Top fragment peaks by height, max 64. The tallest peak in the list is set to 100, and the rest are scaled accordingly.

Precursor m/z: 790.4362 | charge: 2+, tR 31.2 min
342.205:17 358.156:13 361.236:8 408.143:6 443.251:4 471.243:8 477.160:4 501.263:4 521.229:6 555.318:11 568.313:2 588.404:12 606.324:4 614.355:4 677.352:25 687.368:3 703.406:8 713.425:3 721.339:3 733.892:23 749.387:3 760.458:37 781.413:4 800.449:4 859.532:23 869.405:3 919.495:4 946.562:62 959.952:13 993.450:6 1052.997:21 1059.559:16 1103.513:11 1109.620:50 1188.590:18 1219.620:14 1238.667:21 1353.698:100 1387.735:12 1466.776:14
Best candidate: ILDEYSVGDKVTLK 99%
Mods: none | Formula: C71H118N16O24 | Measured neutral mass: 1578.858 Da | Order not fixed by the main ion series: G8-D9, K10-V11, T12-K14
Explained peaks:
342.205 17 b3
358.156 13 ?
361.236 8 ?
408.143 6 internal DEY
443.251 4 a4
471.243 8 b4
477.160 4 ?
501.263 4 ?
521.229 6 internal LDEY
555.318 11 y10++
568.313 2 ?
588.404 12 y5
606.324 4 ?
614.355 4 ?
677.352 25 y12++
687.368 3 ?
703.406 8 ?
713.425 3 ?
721.339 3 b6
733.892 23 y13++
749.387 3 ?
760.458 37 y7
781.413 4 precursor-H2O++
800.449 4 ?
859.532 23 y8
869.405 3 ?
919.495 4 ?
946.562 62 y9
959.952 13 ?
993.450 6 ?
1052.997 21 ?
1059.559 16 ?
1103.513 11 b10-NH3
1109.620 50 y10
1188.590 18 ?
1219.620 14 b11
1238.667 21 y11
1353.698 100 y12
1387.735 12 ?
1466.776 14 y13

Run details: Taxon: Arabidopsis thaliana. Sample conditions: strain: Col-0; time: 2.5 weeks growth; medium: soil, 16 hour photoperiod. Digested with trypsin. Mass spectrometer used: Q Exactive.